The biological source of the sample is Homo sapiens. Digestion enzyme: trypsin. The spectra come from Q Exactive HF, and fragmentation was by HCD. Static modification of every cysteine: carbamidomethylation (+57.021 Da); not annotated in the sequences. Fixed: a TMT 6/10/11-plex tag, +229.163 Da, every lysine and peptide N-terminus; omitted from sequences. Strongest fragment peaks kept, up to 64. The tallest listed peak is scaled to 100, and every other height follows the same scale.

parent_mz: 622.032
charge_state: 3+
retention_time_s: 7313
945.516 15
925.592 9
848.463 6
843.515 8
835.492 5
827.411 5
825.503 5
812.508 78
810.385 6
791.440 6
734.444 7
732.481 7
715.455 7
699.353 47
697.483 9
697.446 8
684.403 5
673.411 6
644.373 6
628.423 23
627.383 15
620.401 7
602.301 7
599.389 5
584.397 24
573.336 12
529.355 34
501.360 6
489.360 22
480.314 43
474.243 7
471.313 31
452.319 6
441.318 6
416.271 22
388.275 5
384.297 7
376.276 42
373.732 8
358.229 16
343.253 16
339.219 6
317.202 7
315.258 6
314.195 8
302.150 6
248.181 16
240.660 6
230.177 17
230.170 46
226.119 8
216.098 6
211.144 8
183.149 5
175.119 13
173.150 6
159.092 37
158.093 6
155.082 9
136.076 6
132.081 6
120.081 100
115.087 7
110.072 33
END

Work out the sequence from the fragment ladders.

The precursor sits at m/z 622.032 with charge 3+, so the neutral mass is 1863.074 Da.

Reading from the C-terminal end, the y series starts at water plus a proton (19.018):
y1 376.276: +357.258 = K(+229.16)
y2 489.360: +113.084 = L/I
y3 620.401: +131.041 = M
y4 734.444: +114.043 = N
y5 835.492: +101.048 = T
From the last y ion to the intact peptide (MH+): 1028.59 = an open gap

b ladder from the N-terminus, baseline proton = 1.007:
b1 317.202: +316.195 = S with the terminal +229.16
b2 416.271: +99.069 = V
b3 529.355: +113.084 = L/I
b4 628.423: +99.068 = V
b5 715.455: +87.032 = S
b6 843.515: +128.060 = Q

Given the precursor mass, the b ion at 843.515 and the y ion at 835.492 break bonds that are 186.08 apart: W

The assignment is SVIVSQWTNMLK, and calculation gives its mass as 1863.069 Da. Caveat: nothing in these steps tells L from I.

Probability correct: 99%
Interpreted peaks: imm(W) 159.092; cleaved tag 230.170; b1 317.202; y1 376.276; a2 388.275; b2 416.271; y2 489.360; a3 501.360; b3 529.355; y3 620.401; b4 628.423; b5-H2O 697.446; b5 715.455; y4 734.444; b6-H2O 825.503; y5 835.492; b6 843.515